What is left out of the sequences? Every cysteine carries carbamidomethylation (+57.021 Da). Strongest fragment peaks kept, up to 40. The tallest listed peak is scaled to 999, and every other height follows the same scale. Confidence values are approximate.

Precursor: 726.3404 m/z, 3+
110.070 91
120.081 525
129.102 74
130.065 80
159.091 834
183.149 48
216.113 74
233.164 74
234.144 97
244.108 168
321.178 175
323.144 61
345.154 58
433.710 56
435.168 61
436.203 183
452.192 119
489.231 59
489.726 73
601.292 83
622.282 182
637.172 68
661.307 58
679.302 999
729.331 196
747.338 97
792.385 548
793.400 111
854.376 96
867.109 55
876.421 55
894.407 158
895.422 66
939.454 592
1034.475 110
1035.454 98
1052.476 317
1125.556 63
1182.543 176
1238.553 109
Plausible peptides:
- QGHEPPTFTGWFLGWDSSK, 0.99
Modifications: none; Chemical formula: C102H137N25O29; Calculated monoisotopic mass: 2176.0014 Da; Error: -0.9 ppm; Explained intensity: 87%
Identified fragments: y6 at 679.302 | W immonium at 159.091 | y8 at 939.454 | y7 at 792.385 | F immonium at 120.081 | b10 at 1052.476 | b7-H2O at 729.331 | y4 at 436.203 | y5 at 622.282 | y10 at 1182.543 | y3 at 321.178 | internal GW at 244.108 | b8 at 894.407 | b4 at 452.192 | b10-H2O at 1034.475 | b11 at 1238.553 | b10-NH3 at 1035.454 | y2 at 234.144 | b7 at 747.338 | H immonium at 110.070 | internal PPTFTG at 601.292 | y1-H2O at 129.102 | internal GW-CO at 216.113 | b3 at 323.144 | b9-H2O++ at 489.231 | internal TGW at 345.154

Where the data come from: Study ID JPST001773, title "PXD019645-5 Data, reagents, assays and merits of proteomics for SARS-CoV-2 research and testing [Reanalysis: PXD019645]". Digestion: trypsin. The instrument in this experiment was Orbitrap Fusion Lumos.